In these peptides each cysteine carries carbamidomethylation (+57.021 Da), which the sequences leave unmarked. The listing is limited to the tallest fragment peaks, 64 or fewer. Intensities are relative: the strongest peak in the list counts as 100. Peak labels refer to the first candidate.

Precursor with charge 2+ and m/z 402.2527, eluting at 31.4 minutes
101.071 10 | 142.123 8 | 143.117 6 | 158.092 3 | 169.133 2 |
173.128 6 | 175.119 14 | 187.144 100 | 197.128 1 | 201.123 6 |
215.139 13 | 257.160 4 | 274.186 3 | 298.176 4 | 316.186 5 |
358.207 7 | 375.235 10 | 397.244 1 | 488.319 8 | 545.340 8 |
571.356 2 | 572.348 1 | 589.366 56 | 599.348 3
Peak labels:
  175.119 y1
  274.186 y2
  375.235 y3
  488.319 y4
  589.366 y5
  215.139 b2
  316.186 b3
  158.092 y1-NH3
  257.160 y2-NH3
  358.207 y3-NH3
  571.356 y5-H2O
  197.128 b2-H2O
  298.176 b3-H2O
  187.144 a2
  173.128 int(TV-CO)
  201.123 int(TV)
Proposed sequence: TITITVR (99%)
Modifications: none; Matched intensity: 86%; Measured neutral mass: 802.491 Da

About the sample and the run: The biological material was derived from Phaeodactylum tricornutum. Conditions of this sample: strain: Pt1 CCMP2561; material: cells; time: 7 days. Proteolysis: trypsin. Instrument: Q Exactive HF, HCD.